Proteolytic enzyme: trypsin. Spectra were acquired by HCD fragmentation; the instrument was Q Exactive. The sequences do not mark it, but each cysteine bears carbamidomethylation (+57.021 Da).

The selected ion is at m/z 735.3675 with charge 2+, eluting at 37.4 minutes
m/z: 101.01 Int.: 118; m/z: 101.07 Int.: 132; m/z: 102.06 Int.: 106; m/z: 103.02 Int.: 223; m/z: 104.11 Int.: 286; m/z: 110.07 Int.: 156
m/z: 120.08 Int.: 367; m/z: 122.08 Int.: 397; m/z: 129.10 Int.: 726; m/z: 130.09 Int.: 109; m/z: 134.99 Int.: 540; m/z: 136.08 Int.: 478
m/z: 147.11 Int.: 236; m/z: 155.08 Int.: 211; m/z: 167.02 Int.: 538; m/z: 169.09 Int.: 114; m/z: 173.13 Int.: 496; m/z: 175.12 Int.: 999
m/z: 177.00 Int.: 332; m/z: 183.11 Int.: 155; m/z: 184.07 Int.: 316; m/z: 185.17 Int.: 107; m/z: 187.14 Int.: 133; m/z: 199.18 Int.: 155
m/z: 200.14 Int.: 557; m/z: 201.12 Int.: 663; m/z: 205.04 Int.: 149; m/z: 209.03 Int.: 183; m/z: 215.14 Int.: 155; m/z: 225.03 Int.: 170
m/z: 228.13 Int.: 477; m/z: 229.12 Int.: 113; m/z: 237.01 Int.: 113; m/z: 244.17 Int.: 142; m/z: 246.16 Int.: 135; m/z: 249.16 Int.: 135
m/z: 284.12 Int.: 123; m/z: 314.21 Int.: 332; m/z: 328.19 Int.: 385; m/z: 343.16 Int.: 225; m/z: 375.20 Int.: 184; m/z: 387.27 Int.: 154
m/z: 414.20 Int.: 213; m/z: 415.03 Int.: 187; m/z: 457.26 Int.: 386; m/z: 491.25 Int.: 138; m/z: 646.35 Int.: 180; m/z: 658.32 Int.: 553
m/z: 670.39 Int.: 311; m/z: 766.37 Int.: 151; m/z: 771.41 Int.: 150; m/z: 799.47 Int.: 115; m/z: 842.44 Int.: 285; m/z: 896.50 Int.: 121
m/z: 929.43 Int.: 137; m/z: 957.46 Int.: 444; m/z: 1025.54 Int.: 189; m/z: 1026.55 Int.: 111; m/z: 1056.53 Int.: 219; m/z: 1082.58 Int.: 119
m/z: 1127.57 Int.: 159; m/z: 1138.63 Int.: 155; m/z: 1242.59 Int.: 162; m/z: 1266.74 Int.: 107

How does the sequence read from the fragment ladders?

From precursor m/z 735.3675 and charge 2+, the neutral mass comes to 1468.720 Da.

We read the y series from the C-terminus, starting from water plus a proton (19.018):
y1 175.12: +156.10 = R
y2 246.16: +71.04 = A
y3 375.20: +129.04 = E
y? 658.32: +283.12 = a gap that fits P + W (order open)
y? 771.41: +113.09 = L/I
y? 842.44: +71.03 = A
y? 957.46: +115.02 = D
y? 1056.53: +99.07 = V
y? 1127.57: +71.04 = A
y? 1242.59: +115.02 = D
Going from the last y ion to the whole peptide (MH+): 227.14 = a gap that fits A + R, or L/I + N, or Q + V (order open)

b series, N-terminal end first, starting from the mass of a proton (1.007):
b2 228.13: +227.12 = a gap that fits A + R, or L/I + N, or Q + V (order open)
b3 343.16: +115.03 = D
b4 414.20: +71.04 = A

So far the sequence reads [227.12]DAVDAL[283.12]EAR, with masses in place of the unread parts. I and L are not distinguished.

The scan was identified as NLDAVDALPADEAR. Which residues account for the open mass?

227.12 Da is NL, whose residues add up to 227.127.
283.12 Da is PAD, whose residues add up to 283.117.
The peptide's calculated mass is 1468.716 Da.

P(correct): 0.99
Peak annotations:
| m/z | ion |
|---|---|
| 175.12 | y1 +R |
| 246.16 | y2 +A |
| 375.20 | y3 +E |
| 658.32 | y6 +PAD |
| 771.41 | y7 +L |
| 842.44 | y8 +A |
| 957.46 | y9 +D |
| 1056.53 | y10 +V |
| 1127.57 | y11 +A |
| 1242.59 | y12 +D |
| 228.13 | b2 +NL |
| 343.16 | b3 +D |
| 414.20 | b4 +A |
| 200.14 | a2 |
| 284.12 | internal PAD |
| 102.06 | immonium E |